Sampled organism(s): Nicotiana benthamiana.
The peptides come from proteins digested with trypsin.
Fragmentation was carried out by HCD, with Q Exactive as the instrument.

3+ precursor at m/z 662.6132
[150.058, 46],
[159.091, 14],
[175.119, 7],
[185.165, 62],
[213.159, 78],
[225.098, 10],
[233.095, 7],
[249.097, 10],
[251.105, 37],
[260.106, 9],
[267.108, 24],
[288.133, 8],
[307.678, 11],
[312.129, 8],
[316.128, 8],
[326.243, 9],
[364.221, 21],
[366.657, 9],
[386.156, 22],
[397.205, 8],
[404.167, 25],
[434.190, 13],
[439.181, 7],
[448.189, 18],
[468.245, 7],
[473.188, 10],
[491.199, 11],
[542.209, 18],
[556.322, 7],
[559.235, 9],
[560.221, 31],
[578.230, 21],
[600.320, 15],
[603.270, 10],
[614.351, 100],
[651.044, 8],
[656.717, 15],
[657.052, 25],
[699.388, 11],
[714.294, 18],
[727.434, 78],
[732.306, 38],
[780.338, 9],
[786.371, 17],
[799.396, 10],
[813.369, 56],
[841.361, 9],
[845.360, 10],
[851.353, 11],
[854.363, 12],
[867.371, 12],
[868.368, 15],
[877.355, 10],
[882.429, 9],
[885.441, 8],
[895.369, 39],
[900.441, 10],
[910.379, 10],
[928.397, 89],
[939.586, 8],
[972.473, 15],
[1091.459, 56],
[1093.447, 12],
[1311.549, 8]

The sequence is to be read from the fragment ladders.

The neutral mass is 1984.818 Da for the 3+ precursor at m/z 662.6132.

y ions: C-terminus first, starting mass water plus a proton (19.018):
y1 150.058: +131.040 = M
y2 251.105: +101.047 = T
y? 813.369: +562.264 = residues left unassigned
y? 928.397: +115.028 = D
y? 1091.459: +163.062 = Y
y? 1311.549: +220.090 = a gap that fits G + Y (order open)
Final y -> MH+: 674.28 = residues left unassigned

b-ion series, N-terminus onward, starting at 1.007 (a proton):
b2 267.108: +266.101 = a gap that fits E + H (order open)
b3 404.167: +137.059 = H
b4 491.199: +87.032 = S
b5 578.230: +87.031 = S
b7 732.306: +154.076 = a gap that fits G + P (order open)
b8 895.369: +163.063 = Y

b 578.230 plus y 1311.549 differs from the neutral mass plus two protons by 97.05 = P
b 732.306 plus y 1311.549 differs from the neutral mass plus two protons by 57.02 = G

Together the steps give {266.101}HSSPGYYD{562.264}TM, with each open stretch written as its mass.

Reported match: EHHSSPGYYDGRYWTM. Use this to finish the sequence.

266.101 = EH (calculated 266.102)
562.264 = GRYW (calculated 562.265)
The whole peptide comes to 1984.816 Da, against 1984.818 measured.

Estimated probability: 99%
Marked peaks:
928.40  y7
813.37  y6
1091.46  y8
150.06  y1
895.37  b8
732.31  b7
251.11  y2
560.22  b5-H2O
404.17  b3
267.11  b2
386.16  b3-H2O
578.23  b5
448.19  b8^2+
714.29  b7-H2O
868.37  b14^2+
159.09  imm(W)
867.37  a8
491.20  b4
851.35  y14-H2O^2+
910.38  y7-H2O
877.36  b8-H2O
225.10  int(HS)
473.19  b4-H2O
249.10  b2-H2O
366.66  b7^2+
288.13  int(WT)
312.13  int(HSS)
1311.55  y10
233.10  y2-H2O
439.18  b8-H2O^2+